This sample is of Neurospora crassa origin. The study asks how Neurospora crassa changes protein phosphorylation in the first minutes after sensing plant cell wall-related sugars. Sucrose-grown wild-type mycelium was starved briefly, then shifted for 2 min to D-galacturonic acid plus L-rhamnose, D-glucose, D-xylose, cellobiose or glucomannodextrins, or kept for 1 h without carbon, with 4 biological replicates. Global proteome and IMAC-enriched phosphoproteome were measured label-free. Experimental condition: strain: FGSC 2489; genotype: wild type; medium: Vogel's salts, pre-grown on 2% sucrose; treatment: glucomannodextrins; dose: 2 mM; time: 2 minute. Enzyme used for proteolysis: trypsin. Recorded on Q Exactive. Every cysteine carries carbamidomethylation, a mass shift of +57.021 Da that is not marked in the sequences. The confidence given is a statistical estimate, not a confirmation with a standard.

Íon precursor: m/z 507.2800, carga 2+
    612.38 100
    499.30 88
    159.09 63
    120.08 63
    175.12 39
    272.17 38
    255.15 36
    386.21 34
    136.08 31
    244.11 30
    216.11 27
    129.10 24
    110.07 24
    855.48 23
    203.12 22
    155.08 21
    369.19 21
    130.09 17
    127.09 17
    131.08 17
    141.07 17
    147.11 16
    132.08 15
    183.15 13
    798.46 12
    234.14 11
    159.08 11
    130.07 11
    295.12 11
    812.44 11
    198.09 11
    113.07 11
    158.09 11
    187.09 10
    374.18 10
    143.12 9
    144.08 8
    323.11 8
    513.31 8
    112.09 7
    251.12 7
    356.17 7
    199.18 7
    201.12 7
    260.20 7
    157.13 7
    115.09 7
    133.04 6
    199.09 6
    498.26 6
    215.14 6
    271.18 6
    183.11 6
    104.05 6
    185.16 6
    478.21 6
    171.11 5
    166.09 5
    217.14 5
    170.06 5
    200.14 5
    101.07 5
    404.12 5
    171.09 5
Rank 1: GTGWLINPR
Match probability: 99%
Modifications: none
Theoretical neutral mass: 1012.5454 Da
Error: +0.0 ppm
Matched intensity: 53%
Precursor neutral mass: 1012.545 Da
Fragment matches:
m/z 175.12: y1
m/z 272.17: y2
m/z 386.21: y3
m/z 499.30: y4
m/z 612.38: y5
m/z 798.46: y6
m/z 855.48: y7
m/z 159.08: b2
m/z 158.09: y1-NH3
m/z 255.15: y2-NH3
m/z 369.19: y3-NH3
m/z 141.07: b2-H2O
m/z 198.09: b3-H2O
m/z 131.08: a2
m/z 216.11: internal GW-CO
m/z 244.11: internal GW
m/z 112.09: Imm-R-NH3
m/z 159.09: Imm-W